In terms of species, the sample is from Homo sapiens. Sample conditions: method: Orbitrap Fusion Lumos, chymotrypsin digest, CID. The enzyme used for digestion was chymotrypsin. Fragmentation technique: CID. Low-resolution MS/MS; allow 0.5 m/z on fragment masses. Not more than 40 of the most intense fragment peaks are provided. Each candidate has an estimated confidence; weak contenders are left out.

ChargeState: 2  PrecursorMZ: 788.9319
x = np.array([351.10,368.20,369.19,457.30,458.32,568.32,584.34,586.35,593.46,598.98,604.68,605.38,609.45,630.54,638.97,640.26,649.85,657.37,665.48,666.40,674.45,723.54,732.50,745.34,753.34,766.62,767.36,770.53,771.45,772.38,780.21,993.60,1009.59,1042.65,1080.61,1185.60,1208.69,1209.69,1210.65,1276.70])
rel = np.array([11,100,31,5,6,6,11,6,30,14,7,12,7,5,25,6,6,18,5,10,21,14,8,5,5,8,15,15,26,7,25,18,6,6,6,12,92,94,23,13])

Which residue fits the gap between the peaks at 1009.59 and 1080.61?
The observed gap, 71.02, agrees with the residue mass of alanine (A), 71.04.

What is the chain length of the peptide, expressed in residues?
Its length is 15 residues.

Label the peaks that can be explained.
{"568.32": "y5", "993.60": "y9", "1276.70": "y12 +PAD", "638.97": "y12++", "674.45": "y13++ +A", "584.34": "b6", "1009.59": "b10", "1080.61": "b11 +A", "609.45": "b12++ +H", "666.40": "b13++ +N", "723.54": "b14++ +N", "665.48": "y13-H2O++", "780.21": "precursor-H2O++"}

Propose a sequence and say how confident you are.
TKAPADLRGVAHNNL
Confidence: 99%
Could also be: none in contention

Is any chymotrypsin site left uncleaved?
Count: 1. Location: after L7.

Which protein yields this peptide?
Complement C4-B (C4B, P0C0L5), residues 1203 to 1217.

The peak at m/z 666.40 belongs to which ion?
The ion b13++ accounts for m/z 666.40: the first 13 residues (TKAPADLRGVAHN), charge 2+.

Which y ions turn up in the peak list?
y5, y9, y12 and y13.